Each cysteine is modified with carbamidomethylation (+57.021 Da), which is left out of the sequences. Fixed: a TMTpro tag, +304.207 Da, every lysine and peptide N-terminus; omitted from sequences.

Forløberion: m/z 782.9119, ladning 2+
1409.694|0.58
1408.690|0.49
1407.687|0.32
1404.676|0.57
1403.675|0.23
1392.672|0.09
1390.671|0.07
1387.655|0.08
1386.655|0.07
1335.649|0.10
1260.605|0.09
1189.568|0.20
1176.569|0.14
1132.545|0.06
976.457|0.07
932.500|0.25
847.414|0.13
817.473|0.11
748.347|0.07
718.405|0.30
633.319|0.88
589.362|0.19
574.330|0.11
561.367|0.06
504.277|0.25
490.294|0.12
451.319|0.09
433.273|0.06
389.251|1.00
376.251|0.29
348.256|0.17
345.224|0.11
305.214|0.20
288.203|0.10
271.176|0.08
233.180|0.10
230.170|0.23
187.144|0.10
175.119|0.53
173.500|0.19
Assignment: AGGVEVDEDTIR
Assignment confidence: confident, 99%
Theoretical neutral mass: 1563.8065 Da; Mass error: +1.8 ppm; Bond coverage: 11 of 11; Protein match: Heparan-sulfate 6-O-sulfotransferase (Hs6st1, D4A6E6); Residues: 324-335; Taxon: Rattus norvegicus; Order not fixed by the main ion series: none
Marked peaks:
y1: 175.119
y2-NH3: 271.176
y2: 288.203
intact tag: 305.214
a1: 348.256
b1: 376.251
y3: 389.251
b2: 433.273
b3: 490.294
y4: 504.277
a4: 561.367
b4: 589.362
y5: 633.319
b5: 718.405
y6: 748.347
b6: 817.473
y7: 847.414
b7: 932.500
y8: 976.457
y10: 1132.545
b9: 1176.569
y11: 1189.568

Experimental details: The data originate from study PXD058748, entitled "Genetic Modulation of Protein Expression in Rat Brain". Species of origin: Rattus norvegicus. Recorded for this sample: material: whole brain. Proteolysis was carried out with trypsin. The fragmentation method was HCD, and the measurements were made on Orbitrap Fusion.